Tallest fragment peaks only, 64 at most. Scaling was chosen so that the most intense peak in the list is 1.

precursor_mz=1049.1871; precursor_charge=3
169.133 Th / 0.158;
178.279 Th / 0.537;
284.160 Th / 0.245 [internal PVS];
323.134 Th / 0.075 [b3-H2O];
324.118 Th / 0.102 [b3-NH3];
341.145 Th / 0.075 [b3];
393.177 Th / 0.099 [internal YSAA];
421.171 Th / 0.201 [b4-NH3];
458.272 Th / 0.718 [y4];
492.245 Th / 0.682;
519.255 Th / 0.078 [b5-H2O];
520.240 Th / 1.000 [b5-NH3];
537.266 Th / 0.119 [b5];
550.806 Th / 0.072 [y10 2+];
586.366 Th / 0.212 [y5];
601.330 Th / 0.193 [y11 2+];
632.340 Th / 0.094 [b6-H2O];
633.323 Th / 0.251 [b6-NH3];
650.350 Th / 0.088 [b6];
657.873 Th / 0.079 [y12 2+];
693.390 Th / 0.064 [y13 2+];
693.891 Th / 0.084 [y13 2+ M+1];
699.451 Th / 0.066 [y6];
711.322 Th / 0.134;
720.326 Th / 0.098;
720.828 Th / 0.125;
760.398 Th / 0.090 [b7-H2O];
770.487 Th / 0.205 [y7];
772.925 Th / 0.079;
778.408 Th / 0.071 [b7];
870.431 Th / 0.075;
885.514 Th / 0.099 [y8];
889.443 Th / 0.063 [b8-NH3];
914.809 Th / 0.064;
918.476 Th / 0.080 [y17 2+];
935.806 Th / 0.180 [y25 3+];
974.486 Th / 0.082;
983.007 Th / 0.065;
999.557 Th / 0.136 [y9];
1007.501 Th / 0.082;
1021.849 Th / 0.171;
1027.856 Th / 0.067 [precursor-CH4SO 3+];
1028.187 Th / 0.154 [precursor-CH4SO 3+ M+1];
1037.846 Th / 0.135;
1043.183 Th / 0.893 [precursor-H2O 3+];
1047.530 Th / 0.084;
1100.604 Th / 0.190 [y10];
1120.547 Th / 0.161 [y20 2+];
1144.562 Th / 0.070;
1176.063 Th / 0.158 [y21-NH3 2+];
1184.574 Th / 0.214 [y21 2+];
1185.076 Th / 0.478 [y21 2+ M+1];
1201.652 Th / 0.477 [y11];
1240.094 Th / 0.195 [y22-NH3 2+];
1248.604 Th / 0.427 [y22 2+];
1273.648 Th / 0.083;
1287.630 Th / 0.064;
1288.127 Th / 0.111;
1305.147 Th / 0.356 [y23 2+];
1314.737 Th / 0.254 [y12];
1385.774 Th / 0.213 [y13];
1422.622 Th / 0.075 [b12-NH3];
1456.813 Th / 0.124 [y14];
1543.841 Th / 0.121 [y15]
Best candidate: QPDPVLQQM(ox)EQEYSAAITTNDALKPVSR - very strong, 99%
Modifications: oxidation on M9; Molecular formula: C134H217N37O48S; Precursor error: -0.1 ppm; Intensity explained: 76%; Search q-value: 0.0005; Source protein: 3D-(3,5/4)-trihydroxycyclohexane-1,2-dione hydrolase (iolD, P42415); Residues: 125-152; Taxon: Bacillus subtilis; Measured neutral mass: 3144.539 Da; Order not shown by the fragments: Q1-D3, P4-V5, M9-Q11, E12-Y13, P25-R28

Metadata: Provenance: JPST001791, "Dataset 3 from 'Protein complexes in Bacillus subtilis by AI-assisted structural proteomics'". Species sampled: Bacillus subtilis subsp. subtilis str. 168. Sample conditions: strain: 168; material: cells, soluble proteome; treatment: in-cell crosslinking with DSSO; extract: crosslinked peptides enriched by cation exchange and size exclusion chromatography. The protease used was trypsin. Source instrument: Orbitrap Fusion Lumos.